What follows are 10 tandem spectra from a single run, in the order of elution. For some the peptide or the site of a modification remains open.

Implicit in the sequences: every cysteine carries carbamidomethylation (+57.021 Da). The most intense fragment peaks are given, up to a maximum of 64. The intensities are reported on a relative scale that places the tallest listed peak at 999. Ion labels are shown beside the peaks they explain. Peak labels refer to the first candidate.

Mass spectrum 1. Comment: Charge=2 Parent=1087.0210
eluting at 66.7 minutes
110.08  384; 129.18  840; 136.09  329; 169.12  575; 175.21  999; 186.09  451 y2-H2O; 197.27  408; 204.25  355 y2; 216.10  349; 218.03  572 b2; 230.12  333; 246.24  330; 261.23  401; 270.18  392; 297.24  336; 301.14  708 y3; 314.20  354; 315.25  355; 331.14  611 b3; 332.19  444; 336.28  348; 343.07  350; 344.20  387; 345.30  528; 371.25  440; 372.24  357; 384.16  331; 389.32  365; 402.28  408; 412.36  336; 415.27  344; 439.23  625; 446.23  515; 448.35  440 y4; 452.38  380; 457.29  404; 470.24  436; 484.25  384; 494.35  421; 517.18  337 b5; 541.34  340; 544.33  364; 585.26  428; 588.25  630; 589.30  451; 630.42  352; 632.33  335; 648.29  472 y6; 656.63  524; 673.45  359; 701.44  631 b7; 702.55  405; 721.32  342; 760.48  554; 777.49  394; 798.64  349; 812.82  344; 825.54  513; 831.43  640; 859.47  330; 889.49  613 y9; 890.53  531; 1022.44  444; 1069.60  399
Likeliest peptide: CGIGEIAIPENEPGSSIM[+15.9949]PGK as its M+1 isotope
Certainty: 0.99
Modifications: oxidation on M18
Calculated monoisotopic mass: 2171.0239 Da
Backbone bonds with an ion: 9 of 20
Observed mass: 2172.027 Da (M+1 peak)

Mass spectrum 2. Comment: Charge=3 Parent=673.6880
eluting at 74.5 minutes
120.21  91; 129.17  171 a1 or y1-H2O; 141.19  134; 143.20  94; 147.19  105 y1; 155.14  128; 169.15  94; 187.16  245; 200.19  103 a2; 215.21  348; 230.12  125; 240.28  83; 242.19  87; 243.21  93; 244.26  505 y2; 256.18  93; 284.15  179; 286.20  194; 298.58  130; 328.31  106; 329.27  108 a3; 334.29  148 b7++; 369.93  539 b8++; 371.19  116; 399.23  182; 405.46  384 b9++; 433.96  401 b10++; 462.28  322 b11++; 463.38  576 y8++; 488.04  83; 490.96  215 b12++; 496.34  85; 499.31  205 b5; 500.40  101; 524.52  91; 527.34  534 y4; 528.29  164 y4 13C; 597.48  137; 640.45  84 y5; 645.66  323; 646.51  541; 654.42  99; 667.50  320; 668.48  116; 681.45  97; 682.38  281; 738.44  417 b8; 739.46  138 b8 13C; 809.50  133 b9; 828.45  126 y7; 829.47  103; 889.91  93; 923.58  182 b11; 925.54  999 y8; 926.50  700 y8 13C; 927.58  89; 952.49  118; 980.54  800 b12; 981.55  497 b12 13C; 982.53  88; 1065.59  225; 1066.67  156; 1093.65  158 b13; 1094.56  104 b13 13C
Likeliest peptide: RAEAAPAAAGGGIPGMLPWPK as its M+1 isotope
Certainty: 0.55
Observed mass: 2018.042 Da (M+1 peak)

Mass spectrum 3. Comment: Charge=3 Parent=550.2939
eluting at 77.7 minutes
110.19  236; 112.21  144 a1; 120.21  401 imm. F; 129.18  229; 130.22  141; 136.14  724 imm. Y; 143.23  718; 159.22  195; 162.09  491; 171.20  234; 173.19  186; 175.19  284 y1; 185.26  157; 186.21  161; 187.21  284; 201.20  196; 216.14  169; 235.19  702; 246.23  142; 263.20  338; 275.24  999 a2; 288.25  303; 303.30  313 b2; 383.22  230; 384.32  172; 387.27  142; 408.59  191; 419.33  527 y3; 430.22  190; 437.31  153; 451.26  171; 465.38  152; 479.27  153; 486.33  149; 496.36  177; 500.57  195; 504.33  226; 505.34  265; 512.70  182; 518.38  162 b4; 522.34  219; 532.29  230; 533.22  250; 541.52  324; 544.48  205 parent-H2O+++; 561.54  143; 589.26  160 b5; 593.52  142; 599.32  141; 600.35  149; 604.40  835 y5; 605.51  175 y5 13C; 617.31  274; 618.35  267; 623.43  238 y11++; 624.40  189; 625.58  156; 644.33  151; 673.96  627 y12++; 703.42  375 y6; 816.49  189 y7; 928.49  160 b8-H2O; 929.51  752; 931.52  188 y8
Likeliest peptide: [+26.0157]-IYTNAEDLVGKPFR
Certainty: 0.85
Modifications: an acetaldehyde adduct on the N-terminus
Calculated monoisotopic mass: 1647.8621 Da
Mass error: -1.3 ppm
Backbone bonds with an ion: 10 of 13
Observed mass: 1647.860 Da

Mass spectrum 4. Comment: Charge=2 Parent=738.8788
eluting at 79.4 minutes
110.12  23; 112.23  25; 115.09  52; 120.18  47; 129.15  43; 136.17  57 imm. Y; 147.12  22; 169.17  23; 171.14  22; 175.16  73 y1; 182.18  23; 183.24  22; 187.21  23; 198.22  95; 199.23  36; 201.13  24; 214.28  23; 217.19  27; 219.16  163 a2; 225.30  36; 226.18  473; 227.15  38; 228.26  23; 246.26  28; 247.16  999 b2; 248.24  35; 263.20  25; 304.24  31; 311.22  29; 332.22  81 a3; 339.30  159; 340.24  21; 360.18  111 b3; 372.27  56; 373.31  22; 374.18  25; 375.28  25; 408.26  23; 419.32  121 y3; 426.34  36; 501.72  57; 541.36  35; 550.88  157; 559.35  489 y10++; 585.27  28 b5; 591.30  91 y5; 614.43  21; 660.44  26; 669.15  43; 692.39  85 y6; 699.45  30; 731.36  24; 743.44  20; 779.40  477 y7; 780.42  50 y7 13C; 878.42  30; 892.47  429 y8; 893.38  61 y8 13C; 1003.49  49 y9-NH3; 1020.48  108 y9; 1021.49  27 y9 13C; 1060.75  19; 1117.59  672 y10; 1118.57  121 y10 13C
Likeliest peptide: [+26.0157]-YGIPQISTGDMLR
Certainty: 0.80
Observed mass: 1475.743 Da

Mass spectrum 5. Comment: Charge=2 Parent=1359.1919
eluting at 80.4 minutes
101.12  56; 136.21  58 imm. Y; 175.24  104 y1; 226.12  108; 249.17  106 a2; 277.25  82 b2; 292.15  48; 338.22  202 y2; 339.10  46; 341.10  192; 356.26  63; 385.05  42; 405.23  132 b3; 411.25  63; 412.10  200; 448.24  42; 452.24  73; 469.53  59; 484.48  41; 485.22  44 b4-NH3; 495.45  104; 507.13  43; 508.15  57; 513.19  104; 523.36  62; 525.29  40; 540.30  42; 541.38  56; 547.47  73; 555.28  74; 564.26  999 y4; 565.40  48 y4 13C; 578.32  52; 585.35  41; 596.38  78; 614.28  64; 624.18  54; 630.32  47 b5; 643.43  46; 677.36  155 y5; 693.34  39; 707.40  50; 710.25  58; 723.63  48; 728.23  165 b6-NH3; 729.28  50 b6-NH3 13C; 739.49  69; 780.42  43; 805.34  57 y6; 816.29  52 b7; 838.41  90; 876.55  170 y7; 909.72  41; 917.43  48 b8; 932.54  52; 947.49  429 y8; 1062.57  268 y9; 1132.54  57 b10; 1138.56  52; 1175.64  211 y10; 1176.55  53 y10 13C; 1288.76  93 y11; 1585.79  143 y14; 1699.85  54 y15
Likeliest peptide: LYQPQDATTNPSLILN[+0.9840]AAQIPEYR
Certainty: 0.99
Modifications: deamidation on N16
Calculated monoisotopic mass: 2716.3708 Da
Mass error: -0.6 ppm
Backbone bonds with an ion: 17 of 23
Observed mass: 2716.369 Da

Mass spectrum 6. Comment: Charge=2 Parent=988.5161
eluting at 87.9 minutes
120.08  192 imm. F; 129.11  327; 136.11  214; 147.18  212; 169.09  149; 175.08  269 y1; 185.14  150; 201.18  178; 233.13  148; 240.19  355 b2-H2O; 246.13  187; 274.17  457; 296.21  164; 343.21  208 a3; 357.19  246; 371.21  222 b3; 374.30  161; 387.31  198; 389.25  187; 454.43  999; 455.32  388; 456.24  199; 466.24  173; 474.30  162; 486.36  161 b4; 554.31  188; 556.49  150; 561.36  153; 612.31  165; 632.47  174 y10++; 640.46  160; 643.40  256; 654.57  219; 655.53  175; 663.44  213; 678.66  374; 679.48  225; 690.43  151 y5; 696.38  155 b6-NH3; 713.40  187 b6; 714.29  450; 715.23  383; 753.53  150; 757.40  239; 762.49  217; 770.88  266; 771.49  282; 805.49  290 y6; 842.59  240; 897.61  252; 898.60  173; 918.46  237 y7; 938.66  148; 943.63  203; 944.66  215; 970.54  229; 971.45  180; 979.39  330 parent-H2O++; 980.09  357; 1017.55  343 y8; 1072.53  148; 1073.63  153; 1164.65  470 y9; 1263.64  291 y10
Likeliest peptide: EKLDNLVFVIN[+0.9840]CNLQR
Certainty: 0.75
Competing matches: EKLDNLVFVINCNLQ[+0.9840]R - 0.15; EKLDNLVFVINCN[+0.9840]LQR - 0.05
The site of the modification is ambiguous.
Observed mass: 1975.018 Da

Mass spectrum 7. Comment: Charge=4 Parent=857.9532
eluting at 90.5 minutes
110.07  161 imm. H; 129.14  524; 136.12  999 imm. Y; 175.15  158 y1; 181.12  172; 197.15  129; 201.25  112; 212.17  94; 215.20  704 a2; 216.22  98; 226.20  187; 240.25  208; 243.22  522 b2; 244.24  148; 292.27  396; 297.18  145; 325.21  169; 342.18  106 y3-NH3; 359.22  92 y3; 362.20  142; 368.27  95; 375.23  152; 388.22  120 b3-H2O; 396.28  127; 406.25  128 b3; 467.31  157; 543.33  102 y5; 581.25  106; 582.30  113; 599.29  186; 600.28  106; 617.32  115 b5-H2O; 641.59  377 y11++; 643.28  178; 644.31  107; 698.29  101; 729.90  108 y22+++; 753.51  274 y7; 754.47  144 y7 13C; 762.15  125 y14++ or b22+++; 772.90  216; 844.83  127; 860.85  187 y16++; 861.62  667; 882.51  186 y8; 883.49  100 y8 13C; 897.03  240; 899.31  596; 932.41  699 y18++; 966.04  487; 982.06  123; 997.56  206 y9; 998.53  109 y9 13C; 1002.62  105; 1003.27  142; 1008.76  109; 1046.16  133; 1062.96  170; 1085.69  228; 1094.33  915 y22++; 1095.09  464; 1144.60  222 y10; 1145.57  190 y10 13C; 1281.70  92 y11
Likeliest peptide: ELYQTVYSEKPGAVAAPTAGLHFDEPLLAALR as its M+1 isotope
Certainty: 0.99
Modifications: none
Calculated monoisotopic mass: 3426.7824 Da
Backbone bonds with an ion: 13 of 31
Observed mass: 3427.784 Da (M+1 peak)

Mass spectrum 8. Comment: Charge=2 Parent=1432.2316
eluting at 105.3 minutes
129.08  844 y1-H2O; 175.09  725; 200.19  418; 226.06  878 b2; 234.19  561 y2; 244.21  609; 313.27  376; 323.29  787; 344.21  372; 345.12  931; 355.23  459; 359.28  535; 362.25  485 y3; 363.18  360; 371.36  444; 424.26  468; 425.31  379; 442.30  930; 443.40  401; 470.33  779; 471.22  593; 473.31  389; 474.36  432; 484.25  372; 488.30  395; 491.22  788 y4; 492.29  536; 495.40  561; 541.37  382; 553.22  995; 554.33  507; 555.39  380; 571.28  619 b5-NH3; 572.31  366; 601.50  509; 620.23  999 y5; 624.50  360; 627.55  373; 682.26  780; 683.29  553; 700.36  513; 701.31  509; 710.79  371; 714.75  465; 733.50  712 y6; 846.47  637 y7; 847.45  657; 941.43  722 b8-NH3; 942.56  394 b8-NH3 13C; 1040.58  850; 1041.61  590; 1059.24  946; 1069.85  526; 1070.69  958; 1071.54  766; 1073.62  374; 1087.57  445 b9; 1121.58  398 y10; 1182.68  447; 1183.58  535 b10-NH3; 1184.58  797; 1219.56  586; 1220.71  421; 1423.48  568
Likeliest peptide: QPNFTEKLELPQLSDFGALLEEQSK as its M+2 isotope
Certainty: 0.80
Observed mass: 2862.449 Da (M+2 peak)

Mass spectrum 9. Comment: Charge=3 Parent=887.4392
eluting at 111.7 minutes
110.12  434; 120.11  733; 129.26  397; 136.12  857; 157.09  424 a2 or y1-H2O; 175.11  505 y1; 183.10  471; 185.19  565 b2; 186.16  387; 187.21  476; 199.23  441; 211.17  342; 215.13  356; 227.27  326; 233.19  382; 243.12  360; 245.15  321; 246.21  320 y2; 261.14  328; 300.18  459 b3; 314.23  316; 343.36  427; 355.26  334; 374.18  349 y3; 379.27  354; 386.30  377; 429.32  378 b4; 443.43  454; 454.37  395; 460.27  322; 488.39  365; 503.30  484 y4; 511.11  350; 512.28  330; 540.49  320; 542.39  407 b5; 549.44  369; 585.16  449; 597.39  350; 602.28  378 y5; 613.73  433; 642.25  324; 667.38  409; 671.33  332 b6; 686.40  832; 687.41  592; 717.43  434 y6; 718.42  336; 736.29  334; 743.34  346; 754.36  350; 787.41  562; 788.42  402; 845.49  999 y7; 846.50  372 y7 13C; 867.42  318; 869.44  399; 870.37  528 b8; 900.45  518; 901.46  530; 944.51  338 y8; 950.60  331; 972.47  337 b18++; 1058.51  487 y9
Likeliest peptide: IADELEAQMESILSANVQDVEQAR as its M+1 isotope
Certainty: 0.90
Modifications: none
Calculated monoisotopic mass: 2658.2807 Da
Backbone bonds with an ion: 15 of 23
Observed mass: 2659.296 Da (M+1 peak)

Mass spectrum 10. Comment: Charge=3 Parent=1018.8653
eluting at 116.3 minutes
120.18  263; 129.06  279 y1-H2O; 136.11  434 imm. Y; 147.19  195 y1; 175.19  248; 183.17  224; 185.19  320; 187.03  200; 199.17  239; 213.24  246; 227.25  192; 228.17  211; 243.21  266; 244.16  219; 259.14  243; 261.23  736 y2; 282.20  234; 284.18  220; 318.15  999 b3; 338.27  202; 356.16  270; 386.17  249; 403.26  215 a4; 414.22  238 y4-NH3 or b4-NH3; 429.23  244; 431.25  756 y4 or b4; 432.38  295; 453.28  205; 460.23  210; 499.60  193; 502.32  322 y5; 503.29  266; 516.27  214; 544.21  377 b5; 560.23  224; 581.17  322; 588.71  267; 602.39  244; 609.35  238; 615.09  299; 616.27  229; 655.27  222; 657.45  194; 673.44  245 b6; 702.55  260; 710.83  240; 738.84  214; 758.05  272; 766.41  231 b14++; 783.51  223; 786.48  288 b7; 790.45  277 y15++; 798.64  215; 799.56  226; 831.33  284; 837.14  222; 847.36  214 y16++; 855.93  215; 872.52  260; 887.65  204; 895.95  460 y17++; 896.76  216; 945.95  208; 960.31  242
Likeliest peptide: GLM[+15.9949]LIEILSNYPNGCPLAHLSELAGLNK as its M+1 isotope
Certainty: 0.90
Modifications: oxidation on M3
Calculated monoisotopic mass: 3052.5726 Da
Backbone bonds with an ion: 11 of 27
Observed mass: 3053.574 Da (M+1 peak)

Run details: Origin (species): Salmonella phage SPN3US. The study asks whether mass spectrometry can characterise the proteome of the giant Salmonella phage SPN3US during liquid infection of Salmonella Typhimurium. Cultures were infected with phage or mock-infected with buffer and sampled at several time points after infection. Whole-cell proteins were separated by SDS-PAGE and each lane was cut into slices for LC-MS/MS. Conditions of this sample: material: cells; medium: M9CA medium with glucose. Enzymatic digestion was performed using trypsin. Instrument used: Orbitrap Fusion Lumos. Expect fragment mass errors of up to 0.5 m/z.